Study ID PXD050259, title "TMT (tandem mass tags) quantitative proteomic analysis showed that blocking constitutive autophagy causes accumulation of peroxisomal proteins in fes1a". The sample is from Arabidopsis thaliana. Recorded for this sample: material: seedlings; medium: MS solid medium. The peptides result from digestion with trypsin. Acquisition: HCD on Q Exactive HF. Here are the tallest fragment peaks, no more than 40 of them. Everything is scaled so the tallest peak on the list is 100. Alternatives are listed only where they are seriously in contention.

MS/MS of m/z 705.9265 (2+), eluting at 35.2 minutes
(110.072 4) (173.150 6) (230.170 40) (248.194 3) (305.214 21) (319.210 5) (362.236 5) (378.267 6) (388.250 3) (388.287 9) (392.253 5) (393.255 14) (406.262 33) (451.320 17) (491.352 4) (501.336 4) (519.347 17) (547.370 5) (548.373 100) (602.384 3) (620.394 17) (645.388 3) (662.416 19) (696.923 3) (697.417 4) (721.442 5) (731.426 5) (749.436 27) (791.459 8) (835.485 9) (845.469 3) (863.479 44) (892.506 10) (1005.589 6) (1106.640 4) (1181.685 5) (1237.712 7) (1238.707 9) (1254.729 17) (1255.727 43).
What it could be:
- (tmtpro)-TLTENPK(tmtpro)	very high
Modified residues: a TMTpro tag on the N-terminus and a TMTpro tag on K7; Formula: C50[13C]14H109N11[15N]4O19; Calculated monoisotopic mass: 1409.8375 Da; Precursor error: +0.7 ppm; Matched intensity: 67%; Bond coverage: 6 of 6; Precursor neutral mass: 1409.838 Da; Termini: one end was not made by the enzyme; Stretches of unproven order: none
Marked peaks:
- 548.37: y2
- 863.48: b5
- 406.26: b1
- 749.44: b4
- 305.21: cleaved tag
- 662.42: y3
- 451.32: y1
- 620.39: b3
- 519.35: b2
- 892.51: y5
- 835.49: a5
- 791.46: y4
- 1005.59: y6
- 378.27: a1
- 721.44: a4
- 731.43: b4-H2O
- 491.35: a2
- 697.42: precursor-NH3^2+
- 501.34: b2-H2O
- 602.38: b3-H2O
- 645.39: y3-NH3
- 845.47: b5-H2O
- 696.92: precursor-H2O^2+